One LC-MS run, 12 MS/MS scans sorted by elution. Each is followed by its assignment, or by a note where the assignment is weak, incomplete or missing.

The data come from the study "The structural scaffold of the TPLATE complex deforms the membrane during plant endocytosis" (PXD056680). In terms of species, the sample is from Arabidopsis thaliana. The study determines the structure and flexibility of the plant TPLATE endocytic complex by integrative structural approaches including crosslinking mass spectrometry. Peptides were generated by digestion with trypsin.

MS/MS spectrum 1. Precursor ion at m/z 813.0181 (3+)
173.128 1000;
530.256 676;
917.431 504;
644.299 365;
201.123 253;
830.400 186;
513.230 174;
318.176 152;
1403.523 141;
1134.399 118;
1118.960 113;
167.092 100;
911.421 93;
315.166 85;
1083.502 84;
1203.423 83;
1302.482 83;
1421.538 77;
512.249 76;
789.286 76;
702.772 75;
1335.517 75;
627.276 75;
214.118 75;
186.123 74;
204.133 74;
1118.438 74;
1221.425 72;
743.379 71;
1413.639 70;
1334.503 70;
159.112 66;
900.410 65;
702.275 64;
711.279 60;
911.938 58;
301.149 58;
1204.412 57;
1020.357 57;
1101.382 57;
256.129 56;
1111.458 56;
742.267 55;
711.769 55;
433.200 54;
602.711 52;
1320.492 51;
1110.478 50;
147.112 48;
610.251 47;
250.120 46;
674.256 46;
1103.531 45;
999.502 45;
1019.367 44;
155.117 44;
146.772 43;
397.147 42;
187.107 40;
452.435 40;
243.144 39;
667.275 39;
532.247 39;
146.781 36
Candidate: TVNYDSH(cam)DETDSVSSVNPDNGK, probability 0.50 or TVNYDSHDE(cam)TDSVSSVNPDNGK, probability 0.15 or TVNYDSHD(cam)ETDSVSSVNPDNGK, probability 0.05 or TVNYD(cam)SHDETDSVSSVNPDNGK, probability 0.05
These differ only in where the modification sits.
Annotation, taking the likeliest candidate:
173.128	a2
530.256	y5
917.431	y9
644.299	y6
201.123	b2
830.400	y8
513.230	y5-NH3
318.176	y3
1403.523	b12-H2O
1118.960	y20²⁺
315.166	b3
1421.538	b12
512.249	y5-H2O
702.772	b12-H2O²⁺ isotope
1335.517	b11 isotope
627.276	y6-NH3
214.118	int(VN)
186.123	y2-H2O
204.133	y2
1118.438	b9
1334.503	b11
900.410	y9-NH3
702.275	b12-H2O²⁺
711.279	b12²⁺
301.149	y3-NH3
433.200	y4
147.112	y1
610.251	b10²⁺
1103.531	y11
397.147	int(DSH(cam))
187.107	y2-NH3

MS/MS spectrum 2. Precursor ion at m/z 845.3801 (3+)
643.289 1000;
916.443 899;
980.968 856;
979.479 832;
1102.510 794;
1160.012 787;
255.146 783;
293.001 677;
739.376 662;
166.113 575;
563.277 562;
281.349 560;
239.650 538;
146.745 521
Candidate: TNDGWQ(deam)NSSSVVNRDEQESQPR, probability 0.40 or TNDGWQNSSSVVN(deam)RDEQESQPR, probability 0.05 or TNDGWQN(deam)SSSVVNRDEQESQPR, probability 0.05
These differ only in where the modification sits.
Annotation, taking the likeliest candidate:
916.443	y16²⁺
980.968	y17²⁺
1102.510	y19²⁺
1160.012	y20²⁺
255.146	y2-NH3

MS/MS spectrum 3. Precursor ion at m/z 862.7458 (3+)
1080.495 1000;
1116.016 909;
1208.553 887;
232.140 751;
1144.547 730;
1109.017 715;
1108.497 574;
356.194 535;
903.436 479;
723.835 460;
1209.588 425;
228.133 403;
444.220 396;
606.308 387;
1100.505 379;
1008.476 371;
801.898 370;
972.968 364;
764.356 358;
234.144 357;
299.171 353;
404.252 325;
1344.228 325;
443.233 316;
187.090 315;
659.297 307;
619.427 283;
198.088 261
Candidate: IGQAGSGALQAENDSSDQSIGPN(deam)GRR, probability 0.45 or IGQAGSGALQAEN(deam)DSSDQSIGPNGRR, probability 0.10
These differ only in where the modification sits.
Annotation, taking the likeliest candidate:
1080.495	y21²⁺
1208.553	y24²⁺
1144.547	y23²⁺
1109.017	y22²⁺
1100.505	y22-NH3²⁺
1008.476	y19²⁺
972.968	y18²⁺
299.171	b3

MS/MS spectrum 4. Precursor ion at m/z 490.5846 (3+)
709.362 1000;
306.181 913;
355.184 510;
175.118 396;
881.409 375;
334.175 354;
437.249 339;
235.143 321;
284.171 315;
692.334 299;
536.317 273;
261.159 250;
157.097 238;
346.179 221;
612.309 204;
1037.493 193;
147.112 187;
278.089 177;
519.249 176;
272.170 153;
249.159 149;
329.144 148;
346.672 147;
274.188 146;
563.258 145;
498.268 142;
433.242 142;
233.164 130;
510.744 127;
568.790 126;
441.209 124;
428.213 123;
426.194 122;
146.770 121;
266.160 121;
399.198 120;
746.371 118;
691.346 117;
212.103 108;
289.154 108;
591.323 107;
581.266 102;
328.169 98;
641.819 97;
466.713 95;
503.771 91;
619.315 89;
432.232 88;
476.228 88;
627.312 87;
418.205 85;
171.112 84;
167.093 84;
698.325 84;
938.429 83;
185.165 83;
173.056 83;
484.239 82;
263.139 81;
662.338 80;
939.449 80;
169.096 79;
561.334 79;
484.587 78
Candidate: (cam)-LYVGVGDPNVDHK, probability 0.90
Modifications: carbamidomethylation on the N-terminus
Elemental formula: C65H100N18O21
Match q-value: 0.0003
Annotation:
709.362	y6
306.181	a2
355.184	y6²⁺
881.409	y8
334.175	b2
235.143	int(YV-CO)
284.171	y2
692.334	y6-NH3
157.097	int(VG)
346.179	y6-H2O²⁺
612.309	y5
1037.493	y10
147.112	y1
519.249	y10²⁺
329.144	int(NVD)
346.672	y6-NH3²⁺
563.258	int(PNVDH)
498.268	y4
433.242	b3
510.744	y10-NH3²⁺
568.790	y11²⁺
441.209	y8²⁺
426.194	int(DPNV)
266.160	y2-H2O
399.198	y3
691.346	y6-H2O
212.103	int(PN)
171.112	b1
173.056	int(GD)
263.139	int(YV)

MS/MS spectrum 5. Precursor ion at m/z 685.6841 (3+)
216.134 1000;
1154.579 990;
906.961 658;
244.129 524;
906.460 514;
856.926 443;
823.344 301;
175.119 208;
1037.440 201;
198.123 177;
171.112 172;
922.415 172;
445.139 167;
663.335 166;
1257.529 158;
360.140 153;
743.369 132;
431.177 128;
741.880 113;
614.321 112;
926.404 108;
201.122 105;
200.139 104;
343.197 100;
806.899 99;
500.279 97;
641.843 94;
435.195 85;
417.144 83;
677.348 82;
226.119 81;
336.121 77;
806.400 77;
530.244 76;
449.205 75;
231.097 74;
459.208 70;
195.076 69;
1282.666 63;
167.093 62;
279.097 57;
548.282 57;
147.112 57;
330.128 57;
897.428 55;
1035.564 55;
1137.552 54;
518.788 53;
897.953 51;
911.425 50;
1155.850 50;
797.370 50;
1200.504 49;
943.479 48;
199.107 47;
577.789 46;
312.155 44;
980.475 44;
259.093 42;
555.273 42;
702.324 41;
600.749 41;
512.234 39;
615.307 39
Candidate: (cam)-SVVTEEAKPNSIENPIDR, probability 0.65
Annotation:
216.134	a2
1154.579	y10
906.961	y16²⁺ isotope
244.129	b2
906.460	y16²⁺
856.926	y15²⁺
175.119	y1
360.140	int(TEE)
743.369	y6
431.177	int(TEEA)
741.880	y13²⁺
614.321	y5
201.122	int(VT)
200.139	int(AK)
343.197	b3
806.899	y14²⁺ isotope
500.279	y4
641.843	y11²⁺
677.348	y12²⁺
226.119	b2-H2O
806.400	y14²⁺
231.097	int(TE)
459.208	int(VTEE)
1282.666	y11
330.128	int(EEA)
1137.552	y10-NH3
897.953	y16-NH3²⁺
943.479	y8
577.789	y10²⁺
259.093	int(EE)
555.273	b5-H2O
702.324	b6

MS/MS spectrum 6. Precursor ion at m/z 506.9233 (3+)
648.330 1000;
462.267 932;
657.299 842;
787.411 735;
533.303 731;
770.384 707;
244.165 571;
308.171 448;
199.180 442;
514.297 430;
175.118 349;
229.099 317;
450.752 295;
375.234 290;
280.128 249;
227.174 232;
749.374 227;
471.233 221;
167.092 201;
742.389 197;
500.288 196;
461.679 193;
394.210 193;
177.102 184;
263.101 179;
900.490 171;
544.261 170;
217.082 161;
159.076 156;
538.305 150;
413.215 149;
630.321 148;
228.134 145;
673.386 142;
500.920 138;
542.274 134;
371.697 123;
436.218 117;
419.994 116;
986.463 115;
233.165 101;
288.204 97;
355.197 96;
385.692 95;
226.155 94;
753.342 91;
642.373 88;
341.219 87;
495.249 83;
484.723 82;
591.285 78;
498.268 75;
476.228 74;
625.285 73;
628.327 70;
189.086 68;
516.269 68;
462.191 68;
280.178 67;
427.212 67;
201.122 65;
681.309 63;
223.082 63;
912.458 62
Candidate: LH(cam)YADLTDASSLR, probability 0.50 or (cam)-LHYADLTDASSLR, probability 0.20
These differ only in where the modification sits.
Annotation, taking the likeliest candidate:
648.330	y6
462.267	y4
657.299	b5
533.303	y5
770.384	b6
308.171	b2
175.118	y1
375.234	y3
749.374	y7
471.233	b3
742.389	a6
217.082	int(TD)
159.076	int(AS)
630.321	y6-H2O
500.920	prec-H2O³⁺
542.274	b4
436.218	b7²⁺
986.463	b8
288.204	y2
385.692	b6²⁺
484.723	b8-H2O²⁺
189.086	int(TD-CO)
280.178	a2
427.212	b7-H2O²⁺
201.122	int(SL)

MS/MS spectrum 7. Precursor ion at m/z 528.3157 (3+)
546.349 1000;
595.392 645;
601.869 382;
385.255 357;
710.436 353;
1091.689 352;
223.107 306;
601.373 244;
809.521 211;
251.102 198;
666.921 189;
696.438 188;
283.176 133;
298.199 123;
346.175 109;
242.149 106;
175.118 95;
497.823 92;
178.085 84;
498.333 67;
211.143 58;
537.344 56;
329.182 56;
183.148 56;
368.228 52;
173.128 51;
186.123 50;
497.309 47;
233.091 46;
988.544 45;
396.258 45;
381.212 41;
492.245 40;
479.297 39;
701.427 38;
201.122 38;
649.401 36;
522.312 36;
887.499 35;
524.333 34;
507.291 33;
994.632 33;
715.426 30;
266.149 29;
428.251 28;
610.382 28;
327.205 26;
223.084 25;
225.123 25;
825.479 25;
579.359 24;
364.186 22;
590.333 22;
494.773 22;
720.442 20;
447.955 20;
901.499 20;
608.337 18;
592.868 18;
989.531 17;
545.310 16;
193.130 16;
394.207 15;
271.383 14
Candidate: YSLQPK(cam)LTPLPLR, probability 0.90
Modifications: carbamidomethylation on K6
Elemental formula: C74H123N19O19
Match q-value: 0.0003
Annotation:
546.349	y9²⁺
595.392	y5
601.869	y10-NH3²⁺
385.255	y3
710.436	y12²⁺
1091.689	y9
223.107	a2
601.373	y10-H2O²⁺
809.521	y7
251.102	b2
666.921	y11²⁺
696.438	y6
283.176	int(PK(cam))
298.199	y5²⁺
346.175	b3-H2O
242.149	int(LQ)
175.118	y1
497.823	y8²⁺
211.143	int(PL)
537.344	y9-H2O²⁺
329.182	int(SLQ)
183.148	int(PL-CO)
368.228	y3-NH3
173.128	int(SL-CO)
497.309	int(PK(cam)LT)
233.091	b2-H2O
988.544	b8
396.258	y7-H2O²⁺
492.245	b4
701.427	y12-H2O²⁺
201.122	int(SL)
522.312	prec-H2O³⁺
887.499	b7
994.632	y8
610.382	y10²⁺
364.186	b3
494.773	b8²⁺
193.130	y3²⁺

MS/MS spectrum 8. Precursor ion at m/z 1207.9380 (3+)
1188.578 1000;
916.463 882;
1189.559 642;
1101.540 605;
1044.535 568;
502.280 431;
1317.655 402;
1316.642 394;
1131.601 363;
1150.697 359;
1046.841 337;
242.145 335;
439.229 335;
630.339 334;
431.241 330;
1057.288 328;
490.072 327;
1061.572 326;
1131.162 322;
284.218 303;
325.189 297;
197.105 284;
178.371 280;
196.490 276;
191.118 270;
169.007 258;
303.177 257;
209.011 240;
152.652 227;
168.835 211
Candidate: QLNTPTPNLVAPSDTGPLSNSSLQSGQGTQQAQQR with an M+1 precursor, probability 0.85
Modifications: none
Elemental formula: C149H246N48O57
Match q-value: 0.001
Annotation:
1188.578	y11
916.463	y8
1101.540	y10
1044.535	y9
502.280	y4
1317.655	y12 isotope
1316.642	y12
1131.601	b11-H2O
439.229	b4-H2O
630.339	y5
431.241	y3
1061.572	b10-NH3
325.189	int(PNL)
303.177	y2

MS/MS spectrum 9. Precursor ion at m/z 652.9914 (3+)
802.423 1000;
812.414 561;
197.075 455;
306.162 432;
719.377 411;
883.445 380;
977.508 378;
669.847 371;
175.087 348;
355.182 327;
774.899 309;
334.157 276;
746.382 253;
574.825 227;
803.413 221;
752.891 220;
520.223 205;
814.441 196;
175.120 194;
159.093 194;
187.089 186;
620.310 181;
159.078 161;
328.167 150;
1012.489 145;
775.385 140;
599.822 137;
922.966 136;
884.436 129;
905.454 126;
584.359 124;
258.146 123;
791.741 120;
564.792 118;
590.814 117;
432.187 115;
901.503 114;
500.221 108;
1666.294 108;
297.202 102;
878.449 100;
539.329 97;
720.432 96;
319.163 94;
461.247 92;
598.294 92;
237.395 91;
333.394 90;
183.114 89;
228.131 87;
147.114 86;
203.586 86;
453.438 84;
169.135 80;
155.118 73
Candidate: FWE(cam)VVNLEHGIDQTGR, probability 0.90
Modifications: carbamidomethylation on E3
Elemental formula: C87H129N25O27
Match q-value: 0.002
Organism: Arabidopsis thaliana
Annotation:
812.414	y14²⁺
306.162	a2
719.377	y13²⁺
883.445	y8
669.847	y12²⁺
334.157	b2
746.382	y7
803.413	y14-H2O²⁺
520.223	b3
175.120	y1
159.093	imm W
620.310	y11²⁺
1012.489	y9
905.454	y15²⁺
461.247	y4

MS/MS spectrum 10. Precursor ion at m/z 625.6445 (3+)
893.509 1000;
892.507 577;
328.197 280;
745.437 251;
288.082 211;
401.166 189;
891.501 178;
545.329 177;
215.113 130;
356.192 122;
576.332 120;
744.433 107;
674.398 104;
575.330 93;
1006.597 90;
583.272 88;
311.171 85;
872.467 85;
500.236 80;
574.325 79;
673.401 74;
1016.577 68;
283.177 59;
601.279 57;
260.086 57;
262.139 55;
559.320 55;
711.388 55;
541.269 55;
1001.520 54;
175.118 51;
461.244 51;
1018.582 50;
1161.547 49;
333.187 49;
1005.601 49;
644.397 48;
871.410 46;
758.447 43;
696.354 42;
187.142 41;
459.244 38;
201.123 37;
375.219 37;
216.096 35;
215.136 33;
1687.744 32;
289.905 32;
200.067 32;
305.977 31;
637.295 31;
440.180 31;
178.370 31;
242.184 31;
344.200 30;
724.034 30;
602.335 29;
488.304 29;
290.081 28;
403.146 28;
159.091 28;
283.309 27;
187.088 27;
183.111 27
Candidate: (cam)-DDLVTLC(cam)ENNVGLLDK, probability 0.65
Annotation:
288.082	b2
401.166	b3
545.329	y5
583.272	b5-H2O
872.467	y8
500.236	b4
601.279	b5
260.086	a2
262.139	y2
1001.520	y9
1161.547	y10
644.397	y6
758.447	y7
696.354	b6-H2O
375.219	y3
488.304	y4

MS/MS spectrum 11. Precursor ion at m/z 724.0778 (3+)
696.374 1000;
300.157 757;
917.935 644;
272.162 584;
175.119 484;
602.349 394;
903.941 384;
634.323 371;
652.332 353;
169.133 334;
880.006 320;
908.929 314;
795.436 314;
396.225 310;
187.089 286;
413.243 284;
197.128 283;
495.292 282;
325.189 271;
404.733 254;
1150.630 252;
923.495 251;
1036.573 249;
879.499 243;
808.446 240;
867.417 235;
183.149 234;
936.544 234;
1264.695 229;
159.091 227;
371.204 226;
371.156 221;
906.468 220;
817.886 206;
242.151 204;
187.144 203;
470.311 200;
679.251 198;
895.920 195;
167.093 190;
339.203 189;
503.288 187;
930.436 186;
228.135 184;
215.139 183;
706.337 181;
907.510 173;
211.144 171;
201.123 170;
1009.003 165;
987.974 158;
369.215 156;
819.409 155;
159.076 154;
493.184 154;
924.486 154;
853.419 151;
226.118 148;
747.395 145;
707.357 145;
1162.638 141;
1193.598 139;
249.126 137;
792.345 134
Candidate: (cam)-LELPVQAVLNLQVPVEHSK, probability 0.50 or LE(cam)LPVQAVLNLQVPVEHSK, probability 0.20
These differ only in where the modification sits.
Annotation, taking the likeliest candidate:
696.374	y6
300.157	b2
272.162	a2
880.006	y16²⁺ isotope
795.436	y7
396.225	int(PVQA)
413.243	b3
495.292	int(PVQAV)
325.189	int(PVQ)
1150.630	y10
923.495	y8
1036.573	y9
879.499	y16²⁺
808.446	b7
371.204	y3
906.468	y8-NH3
907.510	b8

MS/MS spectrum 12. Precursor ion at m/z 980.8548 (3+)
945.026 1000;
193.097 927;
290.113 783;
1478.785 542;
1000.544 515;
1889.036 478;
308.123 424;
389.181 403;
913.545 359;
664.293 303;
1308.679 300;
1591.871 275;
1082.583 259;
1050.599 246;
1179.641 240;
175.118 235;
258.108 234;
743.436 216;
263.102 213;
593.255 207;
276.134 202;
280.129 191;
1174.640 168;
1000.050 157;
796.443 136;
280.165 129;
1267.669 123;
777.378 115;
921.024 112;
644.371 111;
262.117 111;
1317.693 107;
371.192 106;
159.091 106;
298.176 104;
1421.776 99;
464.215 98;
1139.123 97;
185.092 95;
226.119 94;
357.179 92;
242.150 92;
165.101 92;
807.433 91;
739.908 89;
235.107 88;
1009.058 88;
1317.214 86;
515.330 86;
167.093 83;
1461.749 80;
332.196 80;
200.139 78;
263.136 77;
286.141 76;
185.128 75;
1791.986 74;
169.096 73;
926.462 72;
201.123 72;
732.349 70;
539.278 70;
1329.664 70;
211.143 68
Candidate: (cam)-YSVGEALFQPSILGLEEHGIVEQLVR, probability 0.75
Annotation:
945.026	y17²⁺
193.097	a1
290.113	b2-H2O
1478.785	y13
1000.544	y18-NH3²⁺
1889.036	y17
308.123	b2
389.181	b3-H2O
913.545	y8
664.293	b6
1308.679	y11
1591.871	y14
1082.583	y19²⁺
1050.599	y9
1179.641	y10
175.118	y1
258.108	int(EQ)
743.436	y6
593.255	b5
276.134	int(FQ)
280.129	a2
1174.640	y21²⁺
1000.050	y18-H2O²⁺
796.443	y14²⁺
280.165	int(PSI-H2O)
1267.669	y23²⁺
777.378	b7
644.371	y5
371.192	int(EQL)
298.176	int(PSI)
1421.776	y12
464.215	b4
1139.123	y20²⁺
185.092	int(PS)
226.119	int(QP)
242.150	int(QL)
739.908	y13²⁺
1009.058	y18²⁺
1317.214	y24²⁺
515.330	y4
1461.749	y13-NH3
332.196	int(ALF)
185.128	int(AL)
1791.986	y16
201.123	int(SI)